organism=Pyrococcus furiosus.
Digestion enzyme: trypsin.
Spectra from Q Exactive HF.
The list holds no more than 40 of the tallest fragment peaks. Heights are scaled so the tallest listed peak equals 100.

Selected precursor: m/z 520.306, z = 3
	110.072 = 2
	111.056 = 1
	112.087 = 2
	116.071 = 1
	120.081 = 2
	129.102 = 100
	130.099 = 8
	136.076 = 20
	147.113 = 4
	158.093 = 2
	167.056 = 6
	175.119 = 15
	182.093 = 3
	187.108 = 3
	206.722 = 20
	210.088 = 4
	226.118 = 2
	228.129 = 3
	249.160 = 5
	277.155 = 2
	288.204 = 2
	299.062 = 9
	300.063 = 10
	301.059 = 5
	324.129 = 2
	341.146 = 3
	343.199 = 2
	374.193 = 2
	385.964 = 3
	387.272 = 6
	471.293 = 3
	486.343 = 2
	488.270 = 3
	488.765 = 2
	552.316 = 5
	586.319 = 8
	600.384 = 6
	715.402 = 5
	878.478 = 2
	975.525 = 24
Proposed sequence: IKDVKPYDNVVIR
Certainty: high
Next best: none in contention
Elemental formula: C71H119N19O20 | Calculated monoisotopic mass: 1557.8879 Da | Matched intensity: 32% | Organism: Pyrococcus furiosus | Residues whose order the peaks leave open: I1-V4
Ion assignments: 112.087 Imm-R-NH3, 136.076 Imm-Y, 158.093 y1-NH3, 175.119 y1, 288.204 y2, 343.199 int(KDV), 387.272 y3, 471.293 int(KDVK), 486.343 y4, 488.270 y8^2, 552.316 y9^2, 600.384 y5, 715.402 y6, 878.478 y7, 975.525 y8